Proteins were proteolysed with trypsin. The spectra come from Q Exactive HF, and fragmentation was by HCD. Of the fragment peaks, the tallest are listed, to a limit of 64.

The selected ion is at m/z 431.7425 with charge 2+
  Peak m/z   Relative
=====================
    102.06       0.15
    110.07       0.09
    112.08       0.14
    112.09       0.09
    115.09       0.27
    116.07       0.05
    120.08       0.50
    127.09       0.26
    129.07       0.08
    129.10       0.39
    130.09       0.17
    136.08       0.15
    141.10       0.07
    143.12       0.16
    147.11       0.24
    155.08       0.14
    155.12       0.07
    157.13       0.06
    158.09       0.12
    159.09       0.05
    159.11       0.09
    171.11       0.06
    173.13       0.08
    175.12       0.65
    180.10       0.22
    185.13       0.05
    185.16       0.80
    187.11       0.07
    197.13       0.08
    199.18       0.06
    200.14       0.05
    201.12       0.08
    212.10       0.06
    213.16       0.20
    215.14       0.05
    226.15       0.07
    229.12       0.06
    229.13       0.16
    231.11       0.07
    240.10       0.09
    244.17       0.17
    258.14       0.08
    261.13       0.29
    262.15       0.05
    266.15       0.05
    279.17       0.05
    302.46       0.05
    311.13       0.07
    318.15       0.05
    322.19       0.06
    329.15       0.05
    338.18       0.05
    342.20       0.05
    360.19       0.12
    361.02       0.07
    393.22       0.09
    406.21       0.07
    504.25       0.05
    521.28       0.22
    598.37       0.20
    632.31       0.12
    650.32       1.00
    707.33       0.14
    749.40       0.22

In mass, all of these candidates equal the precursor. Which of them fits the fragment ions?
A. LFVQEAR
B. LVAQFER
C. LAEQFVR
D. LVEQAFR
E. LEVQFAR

Candidate D. Ion types: b and y; matched: 2 for A, 4 for B, 3 for C, 8 for D and 5 for E.

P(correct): 0.99
Fragment matches:
650.32 y5
185.16 a2
175.12 y1
120.08 imm(F)
521.28 y4
749.40 y6
213.16 b2
102.06 imm(E)
158.09 y1-NH3
632.31 y5-H2O
393.22 y3
112.09 imm(R-NH3)
201.12 internal-VE-CO
311.13 internal-EQA-H2O
322.19 y2
229.12 internal-VE
329.15 internal-EQA
504.25 y4-NH3
342.20 b3